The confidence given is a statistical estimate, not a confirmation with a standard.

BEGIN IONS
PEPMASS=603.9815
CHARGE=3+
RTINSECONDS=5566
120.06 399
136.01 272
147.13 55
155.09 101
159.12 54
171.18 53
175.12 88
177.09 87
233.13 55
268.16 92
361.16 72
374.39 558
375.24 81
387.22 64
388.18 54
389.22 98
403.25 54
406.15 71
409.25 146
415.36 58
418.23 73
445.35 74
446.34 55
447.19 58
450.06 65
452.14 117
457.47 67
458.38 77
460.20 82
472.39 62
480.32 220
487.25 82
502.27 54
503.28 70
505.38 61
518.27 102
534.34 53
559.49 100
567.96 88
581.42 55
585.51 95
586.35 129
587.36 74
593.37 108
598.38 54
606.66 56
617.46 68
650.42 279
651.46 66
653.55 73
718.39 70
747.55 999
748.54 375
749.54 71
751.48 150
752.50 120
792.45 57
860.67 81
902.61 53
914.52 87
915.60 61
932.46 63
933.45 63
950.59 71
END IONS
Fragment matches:
175.12  y1+
409.25  y3+
480.32  y4+
593.37  y5+
650.42  y6+
747.55  y7+
374.39  y7++
860.67  y8+
653.55  y13++
406.15  b4+
505.38  b5+
950.59  b10+
389.22  b4-NH3+
487.25  b5-H2O+
932.46  b10-H2O+
177.09  a2+
534.34  a6+
718.39  a8+
120.06  immonium F
651.46  y6+ isotope
748.54  y7+ isotope
Call: GFNSVGPSGFLPGLAFSR
Match confidence: very strong, 99%
Chemical formula: C84H124N22O23; Theoretical neutral mass: 1808.9210 Da; Bond coverage: 9 of 17; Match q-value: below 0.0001; Precursor neutral mass: 1808.923 Da

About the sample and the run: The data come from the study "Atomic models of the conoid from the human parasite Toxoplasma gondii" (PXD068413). Source species: Toxoplasma gondii. The proteins had been digested by trypsin. Instrument used: Orbitrap Eclipse. Fragment tolerance: 0.5 m/z.